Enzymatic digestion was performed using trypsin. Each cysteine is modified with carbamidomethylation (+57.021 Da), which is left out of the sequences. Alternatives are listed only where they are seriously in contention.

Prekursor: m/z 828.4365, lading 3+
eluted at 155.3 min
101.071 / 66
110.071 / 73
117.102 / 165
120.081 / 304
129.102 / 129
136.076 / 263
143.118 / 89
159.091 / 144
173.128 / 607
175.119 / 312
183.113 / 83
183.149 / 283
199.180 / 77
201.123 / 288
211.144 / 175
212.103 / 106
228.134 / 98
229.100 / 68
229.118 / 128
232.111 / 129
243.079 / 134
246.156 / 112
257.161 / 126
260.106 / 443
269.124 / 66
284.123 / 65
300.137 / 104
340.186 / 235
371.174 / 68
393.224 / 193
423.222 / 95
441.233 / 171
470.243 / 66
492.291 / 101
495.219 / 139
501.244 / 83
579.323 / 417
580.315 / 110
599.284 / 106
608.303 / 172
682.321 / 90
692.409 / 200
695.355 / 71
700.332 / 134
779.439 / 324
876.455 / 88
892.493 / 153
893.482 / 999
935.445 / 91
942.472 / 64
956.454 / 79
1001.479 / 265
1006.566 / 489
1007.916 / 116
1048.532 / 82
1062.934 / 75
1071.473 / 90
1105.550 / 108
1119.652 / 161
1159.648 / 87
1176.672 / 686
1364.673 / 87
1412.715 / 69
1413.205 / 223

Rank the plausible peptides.
VCPIETPEGPNIGLINSLAVYAR 99%

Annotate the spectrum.
y1: 175.119
y2: 246.156
y5: 579.323
y6: 692.409
y7: 779.439
y8: 893.482
y9: 1006.566
y10: 1119.652
y11: 1176.672
y17^2: 892.493
b2: 260.106
b4: 470.243
b5: 599.284
b6: 700.332
y8-NH3: 876.455
y11-NH3: 1159.648
b6-H2O: 682.321
a2: 232.111
internal-SL-CO: 173.128
internal-SL-H2O: 183.113
internal-PI-CO: 183.149
internal-SL: 201.123
internal-PI: 211.144
internal-PN: 212.103
internal-NI: 228.134
internal-GPN: 269.124
internal-PEG: 284.123
internal-PIE: 340.186
internal-CPI: 371.174
internal-PIET: 441.233
internal-PEGPN: 495.219
internal-PEGPNI: 608.303
immonium Y: 136.076

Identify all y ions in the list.
y1, y2, y5, y6, y7, y8, y9, y10, y11 and y17.

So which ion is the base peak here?
m/z 893.482 corresponds to y8, i.e. the last 8 residues (NSLAVYAR), charge 1+.